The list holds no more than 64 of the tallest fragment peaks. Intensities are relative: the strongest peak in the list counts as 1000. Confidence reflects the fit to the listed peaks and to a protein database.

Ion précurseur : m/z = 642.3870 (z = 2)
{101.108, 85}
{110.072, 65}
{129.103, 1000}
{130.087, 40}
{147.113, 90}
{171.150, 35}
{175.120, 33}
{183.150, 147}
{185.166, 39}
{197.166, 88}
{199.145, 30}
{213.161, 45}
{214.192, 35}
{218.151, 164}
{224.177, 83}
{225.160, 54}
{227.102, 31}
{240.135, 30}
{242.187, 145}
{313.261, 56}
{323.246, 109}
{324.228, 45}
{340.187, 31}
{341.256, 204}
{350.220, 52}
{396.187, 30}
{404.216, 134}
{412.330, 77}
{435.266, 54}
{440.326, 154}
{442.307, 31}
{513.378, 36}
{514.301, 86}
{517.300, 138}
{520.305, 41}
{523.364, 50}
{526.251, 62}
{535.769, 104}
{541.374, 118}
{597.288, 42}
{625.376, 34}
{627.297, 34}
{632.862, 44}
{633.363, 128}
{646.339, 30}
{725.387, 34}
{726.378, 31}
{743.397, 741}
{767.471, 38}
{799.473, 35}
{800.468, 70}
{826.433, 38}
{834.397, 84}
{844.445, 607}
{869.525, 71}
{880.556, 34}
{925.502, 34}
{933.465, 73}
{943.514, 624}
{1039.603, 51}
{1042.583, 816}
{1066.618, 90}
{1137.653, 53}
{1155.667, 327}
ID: KLVVTPEIGEAK [0.99]
Elemental formula: C58H102N14O18; Calculated monoisotopic mass: 1282.7497 Da; Mass error: +7.6 ppm; Share of listed intensity explained: 82%; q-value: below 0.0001; Order not fixed by the main ion series: G9-E10
Peaks accounted for: y1-H2O = 129.103; y10 = 1042.583; y7 = 743.397; y9 = 943.514; y8 = 844.445; y11 = 1155.667; b3 = 341.256; y2 = 218.151; b4 = 440.326; b2 = 242.187; y5 = 517.300; y4 = 404.216; b5 = 541.374; b3-H2O = 323.246; b10 = 1066.618; y1 = 147.113; a1 = 101.108; b2-H2O = 224.177; a4 = 412.330; int(PEIGE) = 526.251; a3 = 313.261; b2-NH3 = 225.160; b11 = 1137.653; b5-H2O = 523.364; int(LV) = 213.161; b3-NH3 = 324.228; int(PEIGEA) = 597.288; y1-NH3 = 130.087; int(LV-CO) = 185.166; y8-H2O = 826.433; b7 = 767.471; a5 = 513.378; a2 = 214.192; int(VV-CO) = 171.150; b8 = 880.556; y9-H2O = 925.502; y7-H2O = 725.387; int(PE) = 227.102; int(PEI) = 340.187; y6 = 646.339; int(VV) = 199.145

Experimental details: Organisms in this study: Nitratidesulfovibrio vulgaris str. Hildenborough and Methanococcus maripaludis S2. Recorded for this sample: material: whole cells; medium: CCMA medium, anaerobic, 37 °C; time: stationary phase. Proteins were proteolysed with trypsin. Measured on Orbitrap Exploris 480 (HCD).